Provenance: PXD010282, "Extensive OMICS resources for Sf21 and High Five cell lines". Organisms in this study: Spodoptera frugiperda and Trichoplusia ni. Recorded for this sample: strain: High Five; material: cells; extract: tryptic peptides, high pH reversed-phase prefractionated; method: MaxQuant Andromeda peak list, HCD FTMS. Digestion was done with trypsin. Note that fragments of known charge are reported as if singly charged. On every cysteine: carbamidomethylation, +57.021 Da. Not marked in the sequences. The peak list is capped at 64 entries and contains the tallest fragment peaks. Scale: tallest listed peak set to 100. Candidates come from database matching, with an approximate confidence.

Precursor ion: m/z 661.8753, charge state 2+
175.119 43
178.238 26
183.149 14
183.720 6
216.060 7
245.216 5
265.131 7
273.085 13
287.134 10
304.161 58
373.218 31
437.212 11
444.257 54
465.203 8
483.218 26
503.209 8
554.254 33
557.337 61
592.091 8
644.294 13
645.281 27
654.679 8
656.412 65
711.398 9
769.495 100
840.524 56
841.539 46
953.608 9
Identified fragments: y1 +R at 175.119, y3 +PT at 373.218, y4 +A at 444.257, y5 +L at 557.337, y6 +V at 656.412, y7 +L at 769.495, y8 +A at 840.524, y9 +I at 953.608, b2 +(carb)-GD at 216.060, b3 +G at 273.085, b5 +PI at 483.218, b6 +A at 554.254, b5-H2O at 465.203
Proposed peptides:
- (carb)-GDGPIALVLAPTR: 0.85
Formula: C58H99N17O18; Calculated mass: 1321.7354 Da; Explained intensity: 66%; Cleavages seen: 10 of 12; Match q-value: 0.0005; Observed mass: 1321.736 Da